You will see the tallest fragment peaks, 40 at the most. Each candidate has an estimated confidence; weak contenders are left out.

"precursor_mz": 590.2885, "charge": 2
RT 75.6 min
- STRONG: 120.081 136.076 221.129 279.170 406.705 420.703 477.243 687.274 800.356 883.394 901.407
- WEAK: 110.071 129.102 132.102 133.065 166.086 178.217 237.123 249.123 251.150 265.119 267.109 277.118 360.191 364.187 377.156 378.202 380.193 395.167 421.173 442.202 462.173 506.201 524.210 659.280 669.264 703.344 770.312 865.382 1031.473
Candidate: EHQEYITFL (confidence 0.99)
Precursor mass error: +1.4 ppm
Explained intensity: 65%
Bonds covered: 7 of 8
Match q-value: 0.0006
Neutral mass: 1178.562 Da
Annotated peaks: 132.102 [y1], 279.170 [y2], 267.109 [b2], 395.167 [b3], 524.210 [b4], 687.274 [b5], 800.356 [b6], 901.407 [b7], 377.156 [b3-H2O], 506.201 [b4-H2O], 669.264 [b5-H2O], 883.394 [b7-H2O], 442.202 [b7-H2O 2+], 659.280 [a5], 221.129 [internal TF-CO], 249.123 [internal TF], 360.191 [internal YIT-H2O], 378.202 [internal YIT], 421.173 [internal QEY], 110.071 [Imm-H], 120.081 [Imm-F], 136.076 [Imm-Y]

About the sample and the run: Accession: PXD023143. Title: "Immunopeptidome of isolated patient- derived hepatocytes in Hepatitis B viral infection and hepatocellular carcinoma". The biological material was derived from Homo sapiens. Sample details: extract: HLA-I bound peptides (immunoprecipitation). No protease digestion was performed before the peptides were measured. MS instrument: Orbitrap Fusion Lumos | fragmentation: HCD.